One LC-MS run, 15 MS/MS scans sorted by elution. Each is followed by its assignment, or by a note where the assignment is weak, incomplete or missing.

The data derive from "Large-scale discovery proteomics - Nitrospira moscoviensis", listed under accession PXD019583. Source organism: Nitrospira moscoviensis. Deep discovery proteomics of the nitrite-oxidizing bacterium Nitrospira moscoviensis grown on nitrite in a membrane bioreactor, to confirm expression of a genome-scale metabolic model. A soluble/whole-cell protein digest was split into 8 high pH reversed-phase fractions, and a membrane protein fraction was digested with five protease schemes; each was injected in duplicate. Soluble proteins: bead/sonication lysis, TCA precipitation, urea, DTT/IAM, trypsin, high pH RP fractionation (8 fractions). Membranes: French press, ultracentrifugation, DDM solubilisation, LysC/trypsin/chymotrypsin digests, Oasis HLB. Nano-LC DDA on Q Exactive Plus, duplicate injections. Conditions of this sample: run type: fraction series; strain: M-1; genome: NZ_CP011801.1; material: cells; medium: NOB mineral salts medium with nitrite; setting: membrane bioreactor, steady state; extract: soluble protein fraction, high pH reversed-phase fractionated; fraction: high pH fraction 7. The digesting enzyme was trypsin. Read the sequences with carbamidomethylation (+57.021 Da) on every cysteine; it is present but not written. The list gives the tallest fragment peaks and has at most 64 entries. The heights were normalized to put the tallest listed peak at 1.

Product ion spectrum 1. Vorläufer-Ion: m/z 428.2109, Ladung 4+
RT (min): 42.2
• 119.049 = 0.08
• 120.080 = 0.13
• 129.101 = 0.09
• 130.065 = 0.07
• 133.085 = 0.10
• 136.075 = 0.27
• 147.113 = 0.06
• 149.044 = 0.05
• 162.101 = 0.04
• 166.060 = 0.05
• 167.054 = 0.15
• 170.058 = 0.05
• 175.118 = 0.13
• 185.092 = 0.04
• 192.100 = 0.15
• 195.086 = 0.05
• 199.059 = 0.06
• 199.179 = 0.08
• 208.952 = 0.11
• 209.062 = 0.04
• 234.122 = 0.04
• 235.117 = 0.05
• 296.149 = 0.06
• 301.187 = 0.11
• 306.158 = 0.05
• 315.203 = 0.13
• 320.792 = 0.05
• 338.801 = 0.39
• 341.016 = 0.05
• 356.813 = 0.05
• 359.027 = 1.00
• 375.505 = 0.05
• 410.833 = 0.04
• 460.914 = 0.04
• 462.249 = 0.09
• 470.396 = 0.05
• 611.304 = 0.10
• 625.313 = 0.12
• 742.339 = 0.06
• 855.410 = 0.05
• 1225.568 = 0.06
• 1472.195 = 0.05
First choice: YTPHGWILMNGHQR (0.90)
Order not shown by the fragments: Y1-W6, L8-M9, N10-Q13
Marked peaks: immonium Y (136.075), y1 (175.118), y5 (611.304), b6 (742.339), y5^2 (306.158), b7 (855.410)

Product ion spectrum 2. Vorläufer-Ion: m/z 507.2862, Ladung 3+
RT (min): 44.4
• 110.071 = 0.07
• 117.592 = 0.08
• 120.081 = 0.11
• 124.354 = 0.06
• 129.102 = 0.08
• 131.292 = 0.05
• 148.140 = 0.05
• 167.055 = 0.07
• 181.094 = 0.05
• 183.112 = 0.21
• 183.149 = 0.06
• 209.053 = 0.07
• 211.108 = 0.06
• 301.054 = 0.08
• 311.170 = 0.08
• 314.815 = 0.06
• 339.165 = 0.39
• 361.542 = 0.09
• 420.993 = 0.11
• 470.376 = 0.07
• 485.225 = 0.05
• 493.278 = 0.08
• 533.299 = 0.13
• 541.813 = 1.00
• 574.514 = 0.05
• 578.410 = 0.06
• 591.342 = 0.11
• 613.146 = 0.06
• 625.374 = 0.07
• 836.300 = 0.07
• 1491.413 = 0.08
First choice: [-17.0265]-QVQVPGFRPGKAPR (0.90)
Order not shown by the fragments: Q1-V2, P5-R8, P9-R14
Marked peaks: y10^2 (541.813), b3 (339.165), a2 (183.112), y10-NH3^2 (533.299), y11^2 (591.342), immonium F (120.081), a3 (311.170), y6 (625.374), b2 (211.108)

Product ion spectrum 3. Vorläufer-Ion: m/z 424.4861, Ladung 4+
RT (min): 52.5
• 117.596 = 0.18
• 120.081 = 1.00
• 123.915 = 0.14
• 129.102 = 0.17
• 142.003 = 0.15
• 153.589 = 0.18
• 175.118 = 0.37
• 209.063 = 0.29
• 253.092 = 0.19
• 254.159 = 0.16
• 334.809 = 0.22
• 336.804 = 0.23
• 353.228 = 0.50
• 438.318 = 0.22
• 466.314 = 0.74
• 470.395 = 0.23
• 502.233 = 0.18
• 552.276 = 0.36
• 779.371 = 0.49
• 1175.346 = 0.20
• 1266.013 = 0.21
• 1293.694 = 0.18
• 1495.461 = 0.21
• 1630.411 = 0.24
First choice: RPVLILSHDVFNER (0.90)
Order not shown by the fragments: R1-P2, S7-H8, D9-E13
Marked peaks: immonium F (120.081), b4 (466.314), b3 (353.228), y6 (779.371), y1 (175.118), a4 (438.318), internal HD (253.092), y8^2 (502.233), b2 (254.159)

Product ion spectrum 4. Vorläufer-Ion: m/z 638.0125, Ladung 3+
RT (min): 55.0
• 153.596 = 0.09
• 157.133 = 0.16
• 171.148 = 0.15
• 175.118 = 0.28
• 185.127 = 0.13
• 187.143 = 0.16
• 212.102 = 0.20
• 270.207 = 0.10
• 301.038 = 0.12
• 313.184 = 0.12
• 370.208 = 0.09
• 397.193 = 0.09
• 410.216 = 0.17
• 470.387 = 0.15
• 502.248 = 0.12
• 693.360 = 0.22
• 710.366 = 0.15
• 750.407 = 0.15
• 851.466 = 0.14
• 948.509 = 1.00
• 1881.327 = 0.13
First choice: LAQTITAAGHPSVTFIER (0.90)
Order not shown by the fragments: L1-A2, T4-I5, T6-H10, P11-E17
Marked peaks: y8 (948.509), y1 (175.118), y13^2 (693.360), a2 (157.133), b2 (185.127), b3 (313.184)

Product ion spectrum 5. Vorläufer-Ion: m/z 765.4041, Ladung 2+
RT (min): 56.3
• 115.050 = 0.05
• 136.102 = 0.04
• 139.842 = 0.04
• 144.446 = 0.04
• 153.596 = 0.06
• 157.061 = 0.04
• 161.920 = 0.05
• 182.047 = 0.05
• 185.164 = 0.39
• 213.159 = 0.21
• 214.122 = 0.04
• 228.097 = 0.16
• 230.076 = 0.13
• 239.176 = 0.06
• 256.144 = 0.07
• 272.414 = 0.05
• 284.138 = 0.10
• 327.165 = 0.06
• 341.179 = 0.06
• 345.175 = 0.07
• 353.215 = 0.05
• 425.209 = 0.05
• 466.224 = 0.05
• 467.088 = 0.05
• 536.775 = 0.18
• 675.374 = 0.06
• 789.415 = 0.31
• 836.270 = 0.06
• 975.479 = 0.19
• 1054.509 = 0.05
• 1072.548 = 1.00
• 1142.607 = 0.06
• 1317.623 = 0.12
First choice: VLSSAPWGGGLQTTR (0.90)
Order not shown by the fragments: V1-L2, S3-A5, P6-W7, G10-R15
Marked peaks: y10 (1072.548), a2 (185.164), y8 (789.415), b2 (213.159), y10^2 (536.775), internal PW (284.138), internal PW-CO (256.144), y6 (675.374), internal GG (115.050)

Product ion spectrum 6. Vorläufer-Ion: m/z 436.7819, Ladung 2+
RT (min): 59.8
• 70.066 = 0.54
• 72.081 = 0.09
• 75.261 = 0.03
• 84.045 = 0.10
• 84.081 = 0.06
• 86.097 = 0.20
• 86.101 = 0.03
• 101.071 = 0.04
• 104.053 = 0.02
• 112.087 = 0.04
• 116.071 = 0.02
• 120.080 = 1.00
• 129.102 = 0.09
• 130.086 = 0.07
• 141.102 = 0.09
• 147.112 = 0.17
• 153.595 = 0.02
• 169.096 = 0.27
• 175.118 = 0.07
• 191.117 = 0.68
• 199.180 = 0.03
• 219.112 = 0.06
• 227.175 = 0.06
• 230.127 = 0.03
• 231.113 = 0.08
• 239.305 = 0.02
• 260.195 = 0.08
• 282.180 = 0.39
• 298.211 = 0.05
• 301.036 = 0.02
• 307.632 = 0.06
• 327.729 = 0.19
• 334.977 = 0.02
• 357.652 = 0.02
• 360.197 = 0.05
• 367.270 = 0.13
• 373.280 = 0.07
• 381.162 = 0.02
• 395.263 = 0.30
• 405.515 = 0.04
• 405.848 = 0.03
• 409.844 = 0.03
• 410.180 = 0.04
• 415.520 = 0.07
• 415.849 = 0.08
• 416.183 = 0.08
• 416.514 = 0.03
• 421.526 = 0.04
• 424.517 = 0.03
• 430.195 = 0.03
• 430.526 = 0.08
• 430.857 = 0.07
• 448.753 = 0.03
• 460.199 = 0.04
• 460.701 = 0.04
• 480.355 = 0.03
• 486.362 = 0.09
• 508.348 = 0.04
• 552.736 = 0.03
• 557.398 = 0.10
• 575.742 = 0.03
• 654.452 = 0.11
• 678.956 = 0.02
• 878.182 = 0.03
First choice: AFPAILIK (0.99)
Order not shown by the fragments: A1-F2
Marked peaks: immonium F (120.080), a2 (191.117), immonium P (70.066), internal PAI (282.180), internal PAIL (395.263), internal PA (169.096), immonium L/I (86.097), y6^2 (327.729), y1 (147.112), y6 (654.452), y5 (557.398), y1-H2O (129.102), internal PA-CO (141.102), y4 (486.362), y2 (260.195), y1-NH3 (130.086), y3 (373.280), b2 (219.112), internal IL (227.175), immonium K-NH3 (84.081), internal AIL (298.211), internal PAILI (508.348), internal IL-CO (199.180)

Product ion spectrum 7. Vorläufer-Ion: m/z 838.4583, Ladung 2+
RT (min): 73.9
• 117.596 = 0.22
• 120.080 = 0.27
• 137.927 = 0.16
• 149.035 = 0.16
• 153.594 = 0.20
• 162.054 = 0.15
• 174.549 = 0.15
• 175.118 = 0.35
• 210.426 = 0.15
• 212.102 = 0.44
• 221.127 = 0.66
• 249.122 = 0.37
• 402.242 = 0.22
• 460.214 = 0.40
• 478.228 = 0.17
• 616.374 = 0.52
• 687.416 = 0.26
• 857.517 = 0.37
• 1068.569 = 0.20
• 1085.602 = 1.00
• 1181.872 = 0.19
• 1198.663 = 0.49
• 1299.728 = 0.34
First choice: TFQTINNGLATLNIR (0.99)
Order not shown by the fragments: T1-F2, G8-L9, T11-L12, N13-I14
Marked peaks: y10 (1085.602), a2 (221.127), y5 (616.374), b4-H2O (460.214), b2 (249.122), y8 (857.517), y1 (175.118), y12 (1299.728), immonium F (120.080), y6 (687.416), y3 (402.242), y10-NH3 (1068.569), b4 (478.228)

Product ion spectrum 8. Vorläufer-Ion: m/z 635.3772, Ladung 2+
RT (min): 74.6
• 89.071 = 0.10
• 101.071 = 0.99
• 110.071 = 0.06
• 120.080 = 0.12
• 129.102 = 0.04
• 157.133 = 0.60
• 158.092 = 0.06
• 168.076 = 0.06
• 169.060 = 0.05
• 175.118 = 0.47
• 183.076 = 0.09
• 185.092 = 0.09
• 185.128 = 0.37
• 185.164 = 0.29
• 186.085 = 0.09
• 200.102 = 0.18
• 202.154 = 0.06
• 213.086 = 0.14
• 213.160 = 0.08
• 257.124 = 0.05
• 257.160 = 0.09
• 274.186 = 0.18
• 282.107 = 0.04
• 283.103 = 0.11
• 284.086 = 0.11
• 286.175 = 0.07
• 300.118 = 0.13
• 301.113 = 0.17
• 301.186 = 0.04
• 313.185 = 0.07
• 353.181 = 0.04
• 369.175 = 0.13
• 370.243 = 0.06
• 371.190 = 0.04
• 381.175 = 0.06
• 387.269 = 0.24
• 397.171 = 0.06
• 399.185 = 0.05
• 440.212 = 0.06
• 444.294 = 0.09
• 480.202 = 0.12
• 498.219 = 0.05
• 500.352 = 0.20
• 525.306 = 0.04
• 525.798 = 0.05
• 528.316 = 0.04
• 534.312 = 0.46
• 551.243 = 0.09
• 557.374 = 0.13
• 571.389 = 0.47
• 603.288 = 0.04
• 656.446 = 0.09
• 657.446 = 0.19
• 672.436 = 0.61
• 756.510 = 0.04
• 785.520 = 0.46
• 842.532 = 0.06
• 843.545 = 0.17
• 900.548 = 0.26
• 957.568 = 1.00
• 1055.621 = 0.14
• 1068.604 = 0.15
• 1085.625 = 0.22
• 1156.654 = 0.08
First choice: LAQGDLTALLVR (0.99)
Order not shown by the fragments: none
Marked peaks: y9 (957.568), immonium Q (101.071), y6 (672.436), a2 (157.133), y1 (175.118), y5 (571.389), y10-H2O^2 (534.312), y7 (785.520), b2 (185.128), internal LV-CO (185.164), y8 (900.548), y3 (387.269), y10 (1085.625), y4 (500.352), internal AQ (200.102), y2 (274.186), internal QGD (301.113), y10-NH3 (1068.604), y2-NH3 (257.160), internal QG (186.085), internal LV (213.160), y11 (1156.654), internal LTA (286.175), b3 (313.185), y1-NH3 (158.092), y3-NH3 (370.243), internal AQG (257.124), b4-NH3 (353.181)

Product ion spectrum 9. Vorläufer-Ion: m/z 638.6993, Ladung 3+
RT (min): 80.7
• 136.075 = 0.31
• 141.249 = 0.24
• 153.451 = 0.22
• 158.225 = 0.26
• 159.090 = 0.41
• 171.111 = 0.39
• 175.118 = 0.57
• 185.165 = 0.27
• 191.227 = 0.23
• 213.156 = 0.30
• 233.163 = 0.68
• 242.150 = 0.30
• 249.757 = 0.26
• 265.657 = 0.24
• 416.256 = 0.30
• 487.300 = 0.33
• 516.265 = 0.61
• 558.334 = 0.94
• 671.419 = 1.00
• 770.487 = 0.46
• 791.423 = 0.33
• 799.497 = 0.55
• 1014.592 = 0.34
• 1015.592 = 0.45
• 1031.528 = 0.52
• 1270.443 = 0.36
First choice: KLRDGQFDAIVLAAAGLR (0.90)
Order not shown by the fragments: K1-A9, A15-L17
Marked peaks: y7 (671.419), y6 (558.334), b9^2 (516.265), y1 (175.118), b9 (1031.528), y8 (770.487), internal GL (171.111), y5 (487.300), internal AGL (242.150), y4 (416.256)

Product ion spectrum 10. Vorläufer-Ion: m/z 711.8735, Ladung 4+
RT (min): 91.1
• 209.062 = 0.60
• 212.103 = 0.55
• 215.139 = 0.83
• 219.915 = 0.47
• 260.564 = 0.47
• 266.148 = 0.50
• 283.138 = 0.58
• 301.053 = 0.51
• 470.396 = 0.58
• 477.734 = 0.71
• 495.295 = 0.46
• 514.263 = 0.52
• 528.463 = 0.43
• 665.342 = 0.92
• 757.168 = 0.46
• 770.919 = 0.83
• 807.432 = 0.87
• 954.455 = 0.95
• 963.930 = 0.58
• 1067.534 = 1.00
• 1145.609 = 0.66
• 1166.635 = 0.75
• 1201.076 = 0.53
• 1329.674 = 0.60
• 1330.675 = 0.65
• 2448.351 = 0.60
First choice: AQGKEPPVVDPNGLIYVLHEEEAAIR (0.60)
Marked peaks: y9 (1067.534), y8 (954.455), y11^2 (665.342), b8 (807.432), y8^2 (477.734), y11 13C (1330.675), y11 (1329.674), b5 (514.263)

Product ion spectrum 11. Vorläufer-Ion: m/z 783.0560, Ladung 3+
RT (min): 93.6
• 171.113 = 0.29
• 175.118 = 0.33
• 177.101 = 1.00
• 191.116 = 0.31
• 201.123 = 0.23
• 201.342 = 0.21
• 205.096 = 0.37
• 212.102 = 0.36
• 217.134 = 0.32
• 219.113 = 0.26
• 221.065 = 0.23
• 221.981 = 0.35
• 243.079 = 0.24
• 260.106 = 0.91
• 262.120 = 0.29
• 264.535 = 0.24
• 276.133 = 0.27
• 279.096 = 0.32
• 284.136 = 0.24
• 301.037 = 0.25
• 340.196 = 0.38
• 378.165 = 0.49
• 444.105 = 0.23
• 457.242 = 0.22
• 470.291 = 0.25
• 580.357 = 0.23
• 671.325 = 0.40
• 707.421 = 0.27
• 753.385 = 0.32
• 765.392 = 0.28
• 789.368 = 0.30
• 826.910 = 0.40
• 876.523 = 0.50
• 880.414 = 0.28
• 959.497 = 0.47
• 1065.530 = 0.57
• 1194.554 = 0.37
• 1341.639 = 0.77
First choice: GFGFAVVQTVFEGKDVNTFER (0.90)
Order not shown by the fragments: G1-F2, F4-V10, F11-E12, G13-K14, V16-E20
Marked peaks: a2 (177.101), y11 (1341.639), y9 (1065.530), internal TFE (378.165), y11^2 (671.325), b2 (205.096), y1 (175.118), b3 (262.120), y7 (880.414), y6 (765.392), internal GFA (276.133), internal KDVN (457.242)

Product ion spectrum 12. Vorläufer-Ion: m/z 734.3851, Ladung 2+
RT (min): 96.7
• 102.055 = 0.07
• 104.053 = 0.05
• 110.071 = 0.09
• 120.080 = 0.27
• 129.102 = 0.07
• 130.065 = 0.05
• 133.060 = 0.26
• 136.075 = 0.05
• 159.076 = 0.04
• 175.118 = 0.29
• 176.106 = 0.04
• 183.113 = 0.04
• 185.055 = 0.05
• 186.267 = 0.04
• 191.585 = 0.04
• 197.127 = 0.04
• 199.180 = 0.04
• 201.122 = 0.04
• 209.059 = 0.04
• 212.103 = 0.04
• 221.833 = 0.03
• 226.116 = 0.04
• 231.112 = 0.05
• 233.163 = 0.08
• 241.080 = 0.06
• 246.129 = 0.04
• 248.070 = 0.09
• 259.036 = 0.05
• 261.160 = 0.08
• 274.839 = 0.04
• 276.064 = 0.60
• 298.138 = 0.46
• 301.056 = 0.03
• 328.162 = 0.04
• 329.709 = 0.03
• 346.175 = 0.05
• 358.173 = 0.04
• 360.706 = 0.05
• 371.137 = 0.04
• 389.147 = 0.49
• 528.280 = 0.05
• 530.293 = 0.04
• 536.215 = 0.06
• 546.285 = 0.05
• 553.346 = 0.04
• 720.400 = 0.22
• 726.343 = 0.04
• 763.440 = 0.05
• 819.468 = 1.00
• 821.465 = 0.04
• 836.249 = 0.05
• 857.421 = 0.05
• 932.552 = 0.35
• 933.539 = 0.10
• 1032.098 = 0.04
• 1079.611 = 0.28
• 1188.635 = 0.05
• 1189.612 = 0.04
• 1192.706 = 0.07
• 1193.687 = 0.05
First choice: DCLFLPFTTVVR (0.90)
Order not shown by the fragments: D1-C2, P6-V11
Marked peaks: y7 (819.468), b2 (276.064), b3 (389.147), y8 (932.552), y1 (175.118), y9 (1079.611), immonium F (120.080), a2 (248.070), internal LF-CO (233.163), internal LF (261.160), y10 (1192.706), b4 (536.215), internal PFT (346.175), internal TV (201.122), b3-H2O (371.137), internal PFT-H2O (328.162), internal TV-H2O (183.113)

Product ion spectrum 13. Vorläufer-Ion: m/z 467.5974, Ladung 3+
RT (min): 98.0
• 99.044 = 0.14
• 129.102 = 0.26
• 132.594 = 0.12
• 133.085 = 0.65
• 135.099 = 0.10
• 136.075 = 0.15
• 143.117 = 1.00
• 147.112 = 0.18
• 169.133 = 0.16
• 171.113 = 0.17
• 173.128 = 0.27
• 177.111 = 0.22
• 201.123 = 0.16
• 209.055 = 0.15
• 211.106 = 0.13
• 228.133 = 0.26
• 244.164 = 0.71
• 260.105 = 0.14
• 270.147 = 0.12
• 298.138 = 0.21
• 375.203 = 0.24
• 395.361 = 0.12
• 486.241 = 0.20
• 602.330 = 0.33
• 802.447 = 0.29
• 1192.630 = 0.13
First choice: GLDSLLSIVQMPK (0.99)
Order not shown by the fragments: G1-L2, D3-L6, S7-I8, V9-Q10
Marked peaks: a2 (143.117), y2 (244.164), y5 (602.330), y7 (802.447), internal SL-CO (173.128), internal VQ (228.133), y1-H2O (129.102), y3 (375.203), y4-NH3 (486.241), y1 (147.112), b2 (171.113), internal SL (201.123), internal QM (260.105)

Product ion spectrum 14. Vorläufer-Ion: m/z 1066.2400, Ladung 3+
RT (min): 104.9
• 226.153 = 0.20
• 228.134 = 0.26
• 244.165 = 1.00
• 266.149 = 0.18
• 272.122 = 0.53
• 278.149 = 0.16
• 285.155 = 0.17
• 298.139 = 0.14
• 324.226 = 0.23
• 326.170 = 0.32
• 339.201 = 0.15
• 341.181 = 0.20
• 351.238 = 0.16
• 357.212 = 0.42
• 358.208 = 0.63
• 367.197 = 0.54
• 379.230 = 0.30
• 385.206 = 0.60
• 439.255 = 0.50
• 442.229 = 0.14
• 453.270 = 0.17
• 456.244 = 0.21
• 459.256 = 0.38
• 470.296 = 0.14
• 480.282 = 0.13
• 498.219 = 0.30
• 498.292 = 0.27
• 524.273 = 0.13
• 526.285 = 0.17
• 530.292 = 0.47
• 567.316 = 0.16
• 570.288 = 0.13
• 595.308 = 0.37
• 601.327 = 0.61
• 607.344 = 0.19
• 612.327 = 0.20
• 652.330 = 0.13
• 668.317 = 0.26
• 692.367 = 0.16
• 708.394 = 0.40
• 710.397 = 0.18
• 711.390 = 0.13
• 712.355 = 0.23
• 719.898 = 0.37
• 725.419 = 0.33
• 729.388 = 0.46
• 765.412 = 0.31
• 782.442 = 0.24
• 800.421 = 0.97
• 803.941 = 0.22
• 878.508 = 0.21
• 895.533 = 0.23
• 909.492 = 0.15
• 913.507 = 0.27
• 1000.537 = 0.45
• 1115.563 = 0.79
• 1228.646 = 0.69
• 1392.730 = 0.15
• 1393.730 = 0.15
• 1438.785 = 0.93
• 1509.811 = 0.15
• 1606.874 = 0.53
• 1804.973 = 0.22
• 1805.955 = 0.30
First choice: GVDIINLGIGDPDLPTPAPIIDSLAQAATNPK (0.99)
Order not shown by the fragments: G1-D3, I9-L14, P15-T16, P19-I20, P31-K32
Marked peaks: y2 (244.165), y8 (800.421), y14 (1438.785), y11 (1115.563), y12 (1228.646), y3 (358.208), y6 (601.327), b4 (385.206), b4-H2O (367.197), b3 (272.122), y16 (1606.874), internal PIID (439.255), y5 (530.292), y7 (729.388), y10 (1000.537), a4 (357.212), b7-NH3 (708.394), y4 (459.256), b6-NH3 (595.308), y14^2 (719.898), b7 (725.419), internal PDL (326.170), b8-NH3 (765.412), internal PAPI (379.230), b5 (498.292), y9 (913.507), internal IN (228.134), b8 (782.442), internal PII (324.226), y7-NH3 (712.355), y18 (1804.973), y16^2 (803.941), internal DIIN (456.244), y3-NH3 (341.181), b6 (612.327), y2-H2O (226.153), internal PAPIID (607.344), internal PAP (266.149), internal PIIDS (526.285), internal NLG (285.155), y15 (1509.811), b14 13C (1393.730), b14 (1392.730), a5 (470.296), y4-NH3 (442.229), b5-H2O (480.282), internal PDLPT (524.273)

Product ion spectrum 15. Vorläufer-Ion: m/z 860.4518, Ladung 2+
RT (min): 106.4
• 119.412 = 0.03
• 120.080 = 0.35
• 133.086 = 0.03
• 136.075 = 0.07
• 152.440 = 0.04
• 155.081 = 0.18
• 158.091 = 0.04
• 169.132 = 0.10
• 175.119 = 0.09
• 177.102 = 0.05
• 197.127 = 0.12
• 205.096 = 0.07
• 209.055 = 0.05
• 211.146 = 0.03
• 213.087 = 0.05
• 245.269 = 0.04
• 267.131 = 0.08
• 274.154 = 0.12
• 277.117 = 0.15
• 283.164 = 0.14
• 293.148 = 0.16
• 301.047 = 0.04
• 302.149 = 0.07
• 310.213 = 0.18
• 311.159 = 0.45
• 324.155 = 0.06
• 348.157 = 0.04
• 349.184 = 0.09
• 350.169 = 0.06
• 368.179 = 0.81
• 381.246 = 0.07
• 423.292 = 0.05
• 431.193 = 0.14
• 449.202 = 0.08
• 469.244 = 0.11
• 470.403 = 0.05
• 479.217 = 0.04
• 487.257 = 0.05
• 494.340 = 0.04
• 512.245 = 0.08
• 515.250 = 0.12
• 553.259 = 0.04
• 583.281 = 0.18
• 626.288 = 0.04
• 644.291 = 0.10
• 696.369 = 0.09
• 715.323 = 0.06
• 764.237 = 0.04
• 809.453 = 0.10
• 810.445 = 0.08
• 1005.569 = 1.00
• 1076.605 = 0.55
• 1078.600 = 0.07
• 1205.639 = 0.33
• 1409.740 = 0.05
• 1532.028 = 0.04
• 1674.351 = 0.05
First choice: QQGTTQAEREFALLK (0.60)
Marked peaks: y8 (1005.569), y9 (1076.605), immonium F (120.080), b6 (644.291), b7 (715.323), internal EFA (348.157), b6-H2O (626.288)